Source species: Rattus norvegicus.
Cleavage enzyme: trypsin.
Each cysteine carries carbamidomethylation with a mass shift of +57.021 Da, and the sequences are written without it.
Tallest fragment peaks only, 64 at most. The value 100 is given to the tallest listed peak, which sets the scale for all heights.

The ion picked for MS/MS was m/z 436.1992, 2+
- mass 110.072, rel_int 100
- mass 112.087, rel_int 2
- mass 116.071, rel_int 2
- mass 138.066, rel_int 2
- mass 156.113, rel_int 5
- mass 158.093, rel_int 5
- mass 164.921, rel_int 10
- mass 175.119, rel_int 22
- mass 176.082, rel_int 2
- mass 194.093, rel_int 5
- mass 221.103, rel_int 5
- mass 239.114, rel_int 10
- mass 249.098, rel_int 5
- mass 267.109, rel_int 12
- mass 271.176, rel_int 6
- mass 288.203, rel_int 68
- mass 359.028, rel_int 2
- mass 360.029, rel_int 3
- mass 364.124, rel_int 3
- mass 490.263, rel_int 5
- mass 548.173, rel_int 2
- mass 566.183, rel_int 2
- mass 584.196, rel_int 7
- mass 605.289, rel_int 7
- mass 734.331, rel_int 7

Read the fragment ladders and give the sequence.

The neutral mass calculated from the precursor m/z 436.1992 and charge 2+ is 870.384 Da.

Series: y; read from: C-terminus; start: water plus a proton (19.018):
y1 175.119: +156.101 = R
y2 288.203: +113.084 = L/I
y4 490.263: +202.060 = possibly A + M, or D + S
y5 605.289: +115.026 = D
y6 734.331: +129.042 = E
Taking the last y ion from MH+ leaves 137.06 = H

b fragments, read from the N-terminus, starting with one proton (1.007):
b2 267.109: +266.102 = possibly E + H
b ion 584.196: +317.087 = unidentified residues
Remaining mass between the last b ion and MH+ - H2O: 269.18 = possibly L/I + R

The steps fix HED<202.060>LR, where a mass stands for residues that they leave open. Leu and Ile weigh the same, so both are written L.

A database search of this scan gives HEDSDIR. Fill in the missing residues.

SD accounts for the 202.060 gap (calc. 202.059).
Its calculated mass is 870.383 Da, and the precursor gives 870.384.

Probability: 99%
Labelled peaks: 110.072 imm H, 112.087 imm R-17, 158.093 y1-17, 175.119 y1, 239.114 a2, 249.098 b2-18, 267.109 b2, 271.176 y2-17, 288.203 y2, 364.124 b3-18, 490.263 y4, 566.183 b5-18, 584.196 b5, 605.289 y5, 734.331 y6